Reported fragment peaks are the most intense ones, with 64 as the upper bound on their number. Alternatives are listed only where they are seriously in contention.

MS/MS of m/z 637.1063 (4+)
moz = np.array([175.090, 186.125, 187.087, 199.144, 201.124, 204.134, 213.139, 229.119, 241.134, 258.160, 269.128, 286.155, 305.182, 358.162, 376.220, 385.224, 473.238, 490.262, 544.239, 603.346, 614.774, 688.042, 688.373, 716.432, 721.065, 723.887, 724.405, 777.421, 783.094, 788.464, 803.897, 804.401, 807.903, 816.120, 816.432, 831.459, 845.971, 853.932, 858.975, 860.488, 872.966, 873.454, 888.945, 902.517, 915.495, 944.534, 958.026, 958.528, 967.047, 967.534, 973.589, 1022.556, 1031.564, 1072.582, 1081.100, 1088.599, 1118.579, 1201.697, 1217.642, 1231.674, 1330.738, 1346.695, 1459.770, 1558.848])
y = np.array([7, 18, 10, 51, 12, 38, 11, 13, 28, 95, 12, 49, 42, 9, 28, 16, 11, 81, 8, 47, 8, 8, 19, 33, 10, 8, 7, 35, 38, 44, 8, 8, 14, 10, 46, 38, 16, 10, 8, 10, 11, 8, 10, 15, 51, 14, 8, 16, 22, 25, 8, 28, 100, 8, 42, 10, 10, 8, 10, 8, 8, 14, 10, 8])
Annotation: 204.134 is y2, 305.182 is y3, 376.220 is y4, 490.262 is y5, 603.346 is y6, 716.432 is y7, 831.459 is y8, 944.534 is y9, 788.464 is y14(2+), 845.971 is y15(2+), 902.517 is y16(2+), 967.047 is y17(2+), 1031.564 is y18(2+), 688.042 is y18(3+), 1081.100 is y19(2+), 721.065 is y19(3+), 783.094 is y20(3+), 816.120 is y21(3+), 199.144 is b2, 385.224 is b3, 915.495 is b15(2+), 186.125 is y2-18, 473.238 is y5-17, 958.026 is y17-18(2+), 958.528 is y17-17(2+), 1022.556 is y18-18(2+), 1072.582 is y19-17(2+), 201.124 is int. VE-28, 229.119 is int. VE, 258.160 is int. VW-28, 286.155 is int. VW, 358.162 is int. VEE, 544.239 is int. WVEE, 688.373 is y18(3+) M+1
Plausible peptides: {"VVWVEEIDKRSFLLDLLNATGK": "50%", "VVWVEELDKRSFLLDLLNATGK": "50%"}
Mass alone cannot separate the I and L versions.
Measured neutral mass: 2544.396 Da

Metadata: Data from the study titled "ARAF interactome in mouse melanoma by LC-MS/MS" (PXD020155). The material is from Mus musculus. Recorded for this sample: strain: NRAS-mutated mouse melanoma cells; material: cultured melanoma cells; medium: HAM F-12 with 10% fetal bovine serum; extract: anti-ARAF immunoprecipitation, on-bead tryptic digest. Protease for the digest: trypsin. Instrument = Q Exactive HF-X; fragmentation = HCD.